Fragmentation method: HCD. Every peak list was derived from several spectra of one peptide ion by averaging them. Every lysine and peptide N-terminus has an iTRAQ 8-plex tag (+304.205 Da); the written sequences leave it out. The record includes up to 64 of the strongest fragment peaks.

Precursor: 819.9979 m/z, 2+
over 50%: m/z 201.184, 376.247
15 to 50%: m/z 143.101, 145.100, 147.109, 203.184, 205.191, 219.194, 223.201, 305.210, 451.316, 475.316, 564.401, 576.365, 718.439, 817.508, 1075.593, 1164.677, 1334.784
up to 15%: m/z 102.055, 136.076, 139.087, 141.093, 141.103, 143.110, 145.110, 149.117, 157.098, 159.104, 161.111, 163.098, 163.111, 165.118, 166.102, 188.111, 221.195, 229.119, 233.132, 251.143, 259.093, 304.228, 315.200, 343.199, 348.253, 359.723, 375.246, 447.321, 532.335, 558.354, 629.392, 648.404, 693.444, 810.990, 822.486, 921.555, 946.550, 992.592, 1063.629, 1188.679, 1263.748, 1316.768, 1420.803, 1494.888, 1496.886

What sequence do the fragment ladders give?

The precursor's neutral mass is 1637.981 Da, given m/z 819.9979 and charge 2+.

y-ion series, C-terminus onward, starting at 19.018 (water plus a proton):
y1 451.316: +432.298 = K(+304.21)
y2 564.401: +113.085 = L/I
y3 693.444: +129.043 = E
y4 822.486: +129.042 = E
y5 921.555: +99.069 = V
y6 992.592: +71.037 = A
y7 1063.629: +71.037 = A
y8 1164.677: +101.048 = T
y9 1263.748: +99.071 = V
How far from the last y ion to MH+? 375.24 = A with the terminal +304.21

b ladder from the N-terminus, baseline proton = 1.007:
b1 376.247: +375.240 = A with the terminal +304.21
b2 475.316: +99.069 = V
b3 576.365: +101.049 = T
b5 718.439: +142.074 = a mass that would fit A + A
b6 817.508: +99.069 = V
b7 946.550: +129.042 = E
b8 1075.593: +129.043 = E
b9 1188.679: +113.086 = L/I
Last b -> MH+ - H2O (whole peptide): 432.30 = K(+304.21)

With a calculated mass of 1637.981 Da, AVTAAVEELK is the matched peptide. These steps cannot tell L from I.

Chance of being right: 99%
Peaks accounted for:
- 376.247: b1
- 451.316: y1
- 475.316: b2
- 718.439: b5
- 305.210: intact tag
- 817.508: b6
- 1075.593: b8
- 564.401: y2
- 576.365: b3
- 1164.677: y8
- 946.550: b7
- 1263.748: y9
- 447.321: a2
- 822.486: y4
- 992.592: y6
- 693.444: y3
- 558.354: b3-H2O
- 1188.679: b9
- 921.555: y5
- 1063.629: y7
- 348.253: a1
- 629.392: b4-H2O
- 259.093: internal EE
- 102.055: imm. E
- 343.199: internal VTAA
- 229.119: internal VE
- 810.990: precursor-H2O^2